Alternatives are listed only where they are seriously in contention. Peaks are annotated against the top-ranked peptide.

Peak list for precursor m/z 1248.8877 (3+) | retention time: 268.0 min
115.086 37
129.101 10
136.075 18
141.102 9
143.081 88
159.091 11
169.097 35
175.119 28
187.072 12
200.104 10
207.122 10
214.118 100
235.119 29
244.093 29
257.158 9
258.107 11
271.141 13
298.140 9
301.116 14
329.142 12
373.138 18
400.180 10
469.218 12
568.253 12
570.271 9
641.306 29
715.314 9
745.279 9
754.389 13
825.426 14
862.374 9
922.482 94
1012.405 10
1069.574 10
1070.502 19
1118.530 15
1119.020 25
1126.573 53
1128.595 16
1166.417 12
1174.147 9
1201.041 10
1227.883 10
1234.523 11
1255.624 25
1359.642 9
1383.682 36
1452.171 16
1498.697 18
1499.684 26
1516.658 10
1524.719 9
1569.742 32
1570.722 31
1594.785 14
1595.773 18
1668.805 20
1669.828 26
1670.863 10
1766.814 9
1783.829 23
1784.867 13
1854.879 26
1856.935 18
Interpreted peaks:
y1 +R	175.119
y3 +MY	469.218
y3++	235.119
y4 +T	570.271
y5 +A	641.306
y6 +I	754.389
y7 +A	825.426
y8 +P	922.482
y10 +GF	1126.573
y11 +E	1255.624
y12 +Q	1383.682
y13 +D	1498.697
y14 +A	1569.742
y15 +V	1668.805
y16 +D	1783.829
y17 +A	1854.879
y20++ +PHF	1118.530
b2 +AA	143.081
b3 +A	214.118
y16-NH3	1766.814
b10-NH3	1012.405
a2	115.086
int PA-CO	141.102
int PA	169.097
int GE	187.072
int AAG	200.104
int EN	244.093
int QE	258.107
int AAAG	271.141
int GEN	301.116
int ENE	373.138
int PHFAD	568.253
imm. Y	136.075
imm. W	159.091
Sequences that fit:
  AAAAGENEEWTTDYPHFADVADQEGFPAIATMYR: 0.99
Monoisotopic mass: 3743.6475 Da; Precursor mass error: -1.7 ppm; Intensity explained: 69%; Bonds covered: 18 of 33; Measured neutral mass: 3743.641 Da; Order taken from the database: A4-Y14, P15-F17, G25-F26, M32-Y33

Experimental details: Sample details: organism: human gut metagenome; material: feces; clinical group: healthy. Peptides were generated by digestion with trypsin. Acquired on orbitrap with HCD.